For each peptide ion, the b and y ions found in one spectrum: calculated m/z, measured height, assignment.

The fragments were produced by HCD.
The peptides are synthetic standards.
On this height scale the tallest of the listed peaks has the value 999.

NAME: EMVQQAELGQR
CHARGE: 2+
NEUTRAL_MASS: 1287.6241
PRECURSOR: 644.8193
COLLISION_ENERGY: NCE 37
mz         RA         Ion
--------------------------------
175.119    639        y1
261.090    740        b2
303.178    88         y2
360.159    32         b3
360.199    483        y3
473.283    706        y4
602.326    355        y5
673.363    999        y6
801.421    933        y7
929.480    759        y8
1028.548   411        y9
//

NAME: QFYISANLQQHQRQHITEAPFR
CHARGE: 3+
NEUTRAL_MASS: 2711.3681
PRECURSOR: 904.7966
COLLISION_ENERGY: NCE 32
mz         RA         Ion
--------------------------------
175.119    161        y1
276.134    318        b2
439.198    425        b3
490.277    306        y4
619.320    81         y5
710.351    89         b6
833.452    135        y7
888.456    283        y14^2
1002.020   216        y16^2
1037.538   352        y17^2
1081.054   999        y18^2
1137.596   384        y19^2
1219.128   588        y20^2
1292.662   101        y21^2
//

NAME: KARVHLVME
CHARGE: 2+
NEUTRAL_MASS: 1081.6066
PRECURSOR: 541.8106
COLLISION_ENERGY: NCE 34
mz         RA         Ion
--------------------------------
148.060    536        y1
200.139    150        b2
279.101    490        y2
296.688    103        b5^2
353.230    791        b6^2
356.240    40         b3
378.169    26         y3
402.764    999        b7^2
455.309    35         b4
468.284    272        b8^2
592.368    184        b5
705.452    208        b6
804.520    292        b7
883.482    58         y7
935.561    20         b8
954.519    35         y8
//

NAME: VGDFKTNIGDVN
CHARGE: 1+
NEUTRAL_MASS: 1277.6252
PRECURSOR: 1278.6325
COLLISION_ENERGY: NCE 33
mz         RA         Ion
--------------------------------
272.124    999        b3
419.193    349        b4
517.262    99         y5
547.287    357        b5
648.335    608        b6
762.378    542        b7
860.447    97         y8
875.462    587        b8
932.484    109        b9
1007.516   122        y9
1047.510   322        b10
1146.579   112        b11
//